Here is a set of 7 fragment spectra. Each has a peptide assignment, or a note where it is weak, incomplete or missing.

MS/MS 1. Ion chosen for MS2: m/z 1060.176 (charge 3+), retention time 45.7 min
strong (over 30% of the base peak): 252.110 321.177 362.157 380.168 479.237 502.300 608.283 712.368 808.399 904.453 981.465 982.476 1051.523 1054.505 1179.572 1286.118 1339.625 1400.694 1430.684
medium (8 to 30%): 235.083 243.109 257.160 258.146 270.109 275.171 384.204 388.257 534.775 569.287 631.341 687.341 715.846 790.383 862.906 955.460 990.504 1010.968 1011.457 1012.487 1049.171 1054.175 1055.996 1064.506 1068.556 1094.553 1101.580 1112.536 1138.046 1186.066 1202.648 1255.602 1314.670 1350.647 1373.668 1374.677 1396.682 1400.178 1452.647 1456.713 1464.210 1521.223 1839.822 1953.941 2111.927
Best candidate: HNQVESIFLSAIDMYGH[+57.0215]QFC[+57.0215]IENLQK
Match confidence: 0.90
Next best: -
Matched intensity: 68%; Bonds covered: 20 of 25; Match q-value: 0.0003; Protein match: Acetyl-CoA carboxylase 1 (ACACA, Q13085); Protein positions: 1097-1122
Fragment matches:
275.17	y2
388.26	y3
502.30	y4
631.34	y5
904.45	y7
1051.52	y8
1179.57	y9
1373.67	y10
687.34	y10++
1430.68	y11
715.85	y11++
862.91	y13++
1839.82	y14
1012.49	y16++
1056.00	y17++
1112.54	y18++
1186.07	y19++
1286.12	y21++
1350.65	y22++
1400.18	y23++
1464.21	y24++
1521.22	y25++
252.11	b2
380.17	b3
479.24	b4
608.28	b5
808.40	b7
955.46	b8
1068.56	b9
534.78	b9++
1064.51	b18++
1138.05	b19++
1452.65	b24++
257.16	y2-H2O
258.15	y2-NH3
235.08	b2-NH3
362.16	b3-H2O
790.38	b7-H2O
569.29	b10-H2O++
1054.18	p-H2O+++
1054.51	p-NH3+++
243.11	int NQ
1374.68	y10 13C

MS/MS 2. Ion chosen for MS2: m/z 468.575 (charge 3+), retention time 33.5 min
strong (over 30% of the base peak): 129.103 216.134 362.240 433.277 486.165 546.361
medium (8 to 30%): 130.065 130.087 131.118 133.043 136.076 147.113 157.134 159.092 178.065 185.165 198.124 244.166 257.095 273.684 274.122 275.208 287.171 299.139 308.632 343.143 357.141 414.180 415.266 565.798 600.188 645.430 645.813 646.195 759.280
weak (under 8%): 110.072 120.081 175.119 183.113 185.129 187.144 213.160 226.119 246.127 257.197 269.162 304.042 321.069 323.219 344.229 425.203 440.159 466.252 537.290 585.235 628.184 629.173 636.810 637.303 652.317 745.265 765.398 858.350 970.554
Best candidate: IC[+57.0215]C[+57.0215]D[-18.0106]LDVLASKK
Match confidence: 0.45
Next best: IC[+57.0215]C[+57.0215]DLD[-18.0106]VLASKK, 0.45; other, 0.10
The peaks do not settle the modification site.
Protein match: Propionyl-CoA carboxylase beta chain, mitochondrial (PCCB, P05166); Protein positions: 515-526
Fragment matches, assuming the first:
147.11	y1
275.21	y2
362.24	y3
433.28	y4
546.36	y5
273.68	y5++
645.43	y6
323.22	y6++
970.55	y9
565.80	y10++
645.81	y11++
274.12	b2
759.28	b6
858.35	b7
129.10	y1-H2O
130.09	y1-NH3
257.20	y2-H2O
344.23	y3-H2O
415.27	y4-H2O
636.81	y11-H2O++
637.30	y11-NH3++
246.13	a2
157.13	int LA-CO
185.13	int LA
185.17	int VL-CO
198.12	int SK-H2O
213.16	int VL
216.13	int SK
269.16	int ASK-H2O
287.17	int ASK
321.07	int C[+57.0215]C[+57.0215]
425.20	int D[-18.0106]LDV
486.17	int C[+57.0215]D[-18.0106]LD
133.04	C(cam) immonium

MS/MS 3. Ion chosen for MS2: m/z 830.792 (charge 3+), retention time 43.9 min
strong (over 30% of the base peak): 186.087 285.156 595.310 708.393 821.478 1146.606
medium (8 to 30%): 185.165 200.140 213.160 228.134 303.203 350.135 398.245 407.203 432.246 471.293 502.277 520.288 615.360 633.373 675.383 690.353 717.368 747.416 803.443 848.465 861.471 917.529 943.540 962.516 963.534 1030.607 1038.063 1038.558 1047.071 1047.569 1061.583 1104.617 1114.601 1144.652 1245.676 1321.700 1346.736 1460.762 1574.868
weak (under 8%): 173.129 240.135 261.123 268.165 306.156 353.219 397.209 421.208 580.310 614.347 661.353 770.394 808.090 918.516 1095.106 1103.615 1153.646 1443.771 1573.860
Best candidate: GQVLPAHTLLNTVD[-18.0106]VELIYEGVK
Match confidence: 0.80
Next best: GQVLPAHTLLNTVDVE[-18.0106]LIYEGVK, 0.10
The peaks do not settle the modification site.
Protein match: Acetyl-CoA carboxylase 1 (ACACA, Q13085); Protein positions: 658-680
Fragment matches, assuming the first:
303.20	y3
432.25	y4
595.31	y5
708.39	y6
821.48	y7
1146.61	y10
1346.74	y12
1460.76	y13
1573.86	y14
1047.07	y19++
1103.62	y20++
186.09	b2
285.16	b3
398.25	b4
917.53	b9
1030.61	b10
1144.65	b11
1038.06	y19-H2O++
1038.56	y19-NH3++
1095.11	y20-NH3++
614.35	b12-H2O++
185.17	int VL-CO
200.14	int QV-CO
213.16	int VL
228.13	int QV
306.16	int PAH
350.14	int YEG
397.21	int TVD[-18.0106]V
407.20	int PAHT
520.29	int PAHTL
633.37	int PAHTLL
1047.57	y19++ 13C
1574.87	y14 13C

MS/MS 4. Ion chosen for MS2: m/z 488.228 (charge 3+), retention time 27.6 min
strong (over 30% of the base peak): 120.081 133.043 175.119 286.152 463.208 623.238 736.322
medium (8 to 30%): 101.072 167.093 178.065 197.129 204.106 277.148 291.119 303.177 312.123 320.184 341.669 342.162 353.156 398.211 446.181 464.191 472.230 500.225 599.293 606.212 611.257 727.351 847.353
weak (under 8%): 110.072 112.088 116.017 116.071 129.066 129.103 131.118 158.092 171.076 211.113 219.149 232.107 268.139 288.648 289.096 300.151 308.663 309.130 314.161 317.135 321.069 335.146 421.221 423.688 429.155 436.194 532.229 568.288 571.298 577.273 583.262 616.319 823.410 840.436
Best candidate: [+57.0215]-GTHFVQLC[+57.0215]C[+57.0215]QR
Match confidence: 0.40
Next best: GTH[+57.0215]FVQLC[+57.0215]C[+57.0215]QR, 0.30; other, 0.30
The peaks do not settle the modification site.
Fragment matches, assuming the first:
175.12	y1
303.18	y2
463.21	y3
232.11	y3++
623.24	y4
312.12	y4++
736.32	y5
353.16	b3
500.23	b4
599.29	b5
300.15	b5++
727.35	b6
840.44	b7
158.09	y1-NH3
286.15	y2-NH3
446.18	y3-NH3
606.21	y4-NH3
847.35	y6-NH3
335.15	b3-H2O
823.41	b7-NH3
472.23	a4
571.30	a5
289.10	int C[+57.0215]Q
321.07	int C[+57.0215]C[+57.0215]
101.07	Q immonium
110.07	H immonium
112.09	R-NH3 immonium
120.08	F immonium
133.04	C(cam) immonium

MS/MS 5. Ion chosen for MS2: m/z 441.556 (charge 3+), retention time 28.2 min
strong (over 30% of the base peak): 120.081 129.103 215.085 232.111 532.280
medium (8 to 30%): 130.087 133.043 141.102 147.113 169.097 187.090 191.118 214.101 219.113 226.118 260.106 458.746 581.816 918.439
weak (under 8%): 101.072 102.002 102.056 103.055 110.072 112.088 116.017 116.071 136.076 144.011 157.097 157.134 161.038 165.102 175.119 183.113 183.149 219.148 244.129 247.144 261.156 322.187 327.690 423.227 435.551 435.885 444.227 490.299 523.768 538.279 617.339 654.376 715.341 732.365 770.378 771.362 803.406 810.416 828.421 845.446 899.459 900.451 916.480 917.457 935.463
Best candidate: C[+57.0215]VFALRE[+57.0215]ENK
Match confidence: 0.35
Next best: C[+57.0215]VFALREE[+57.0215]NK, 0.35; other, 0.30
The peaks do not settle the modification site.
Fragment matches, assuming the first:
147.11	y1
261.16	y2
732.37	y5
845.45	y6
423.23	y6++
916.48	y7
458.75	y7++
532.28	y8++
581.82	y9++
260.11	b2
129.10	y1-H2O
130.09	y1-NH3
244.13	y2-NH3
187.09	y3-NH3++
715.34	y5-NH3
828.42	y6-NH3
899.46	y7-NH3
523.77	y8-NH3++
133.04	a1
232.11	a2
435.55	p-H2O+++
191.12	int FA-CO
219.11	int FA
219.15	int VF-CO
247.14	int VF
102.06	E immonium
112.09	R-NH3 immonium
120.08	F immonium
435.89	p-H2O+++ 13C

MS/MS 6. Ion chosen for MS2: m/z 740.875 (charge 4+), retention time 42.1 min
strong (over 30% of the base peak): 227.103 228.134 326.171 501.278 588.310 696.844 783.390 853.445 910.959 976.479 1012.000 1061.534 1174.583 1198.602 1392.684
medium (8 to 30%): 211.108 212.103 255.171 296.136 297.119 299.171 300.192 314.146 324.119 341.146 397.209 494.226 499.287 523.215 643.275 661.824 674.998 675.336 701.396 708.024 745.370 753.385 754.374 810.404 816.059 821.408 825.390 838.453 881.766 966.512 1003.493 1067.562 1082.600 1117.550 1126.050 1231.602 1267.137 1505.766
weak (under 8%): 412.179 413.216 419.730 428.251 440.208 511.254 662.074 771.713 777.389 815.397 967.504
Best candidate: SLVQANPEVAMDSIIH[+57.0215]MTQHISPTQR
Match confidence: 0.75
Next best: other, 0.25
Fragment matches:
501.28	y4
588.31	y5
701.40	y6
838.45	y7
419.73	y7++
966.51	y8
1067.56	y9
1198.60	y10
1392.68	y11
696.84	y11++
1505.77	y12
753.39	y12++
853.45	y14++
910.96	y15++
976.48	y16++
1012.00	y17++
675.00	y17+++
1061.53	y18++
708.02	y18+++
1126.05	y19++
1174.58	y20++
783.39	y20+++
1231.60	y21++
821.41	y21+++
300.19	b3
428.25	b4
499.29	b5
1003.49	y17-NH3++
1117.55	y19-NH3++
212.10	int NP
227.10	int PE
228.13	int VQ
299.17	int VQA
314.15	int QAN
326.17	int PEV
341.15	int NPE
397.21	int PEVA
413.22	int VQAN
643.28	int PEVAMD
675.34	y17+++ 13C

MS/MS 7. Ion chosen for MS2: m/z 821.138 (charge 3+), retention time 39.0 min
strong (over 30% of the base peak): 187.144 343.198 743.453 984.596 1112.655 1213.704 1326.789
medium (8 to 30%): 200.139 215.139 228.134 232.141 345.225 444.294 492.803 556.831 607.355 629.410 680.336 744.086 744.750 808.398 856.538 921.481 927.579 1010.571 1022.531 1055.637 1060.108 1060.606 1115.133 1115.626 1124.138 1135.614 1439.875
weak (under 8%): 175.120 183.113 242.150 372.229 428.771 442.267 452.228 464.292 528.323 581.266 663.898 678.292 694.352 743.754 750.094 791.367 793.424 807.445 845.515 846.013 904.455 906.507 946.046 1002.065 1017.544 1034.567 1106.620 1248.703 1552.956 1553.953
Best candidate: TIQVENSHLILTGAGALNK[+57.0215]VLGR
Match confidence: 0.90
Next best: -
Matched intensity: 84%; Bonds covered: 20 of 22; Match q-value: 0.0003; Protein match: Acetyl-CoA carboxylase 1 (ACACA, Q13085); Protein positions: 1838-1860
Fragment matches:
175.12	y1
232.14	y2
345.23	y3
444.29	y4
629.41	y5
743.45	y6
372.23	y6++
856.54	y7
428.77	y7++
927.58	y8
464.29	y8++
984.60	y9
492.80	y9++
1055.64	y10
528.32	y10++
1112.66	y11
556.83	y11++
1213.70	y12
607.36	y12++
1326.79	y13
663.90	y13++
1439.88	y14
1552.96	y15
845.52	y16++
946.05	y18++
1010.57	y19++
1060.11	y20++
1124.14	y21++
215.14	b2
343.20	b3
442.27	b4
1022.53	b9
1135.61	b10
1248.70	b11
1115.63	b21++
1002.07	y19-NH3++
1115.13	y21-H2O++
1106.62	b21-H2O++
187.14	a2
200.14	int QV-CO
228.13	int QV
242.15	int IQ
452.23	int NSHL
846.01	y16++ 13C
1060.61	y20++ 13C
1553.95	y15 13C

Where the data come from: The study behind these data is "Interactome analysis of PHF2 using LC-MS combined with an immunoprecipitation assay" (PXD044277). organism=Homo sapiens. Sample conditions: strain: HepG2; material: cells; genotype: overexpression of Flag/SBP-tagged PHF2; extract: streptavidin affinity pull-down; treatment: bait: Flag/SBP-PHF2. The enzyme used for digestion was trypsin. Acquired on Q Exactive with HCD.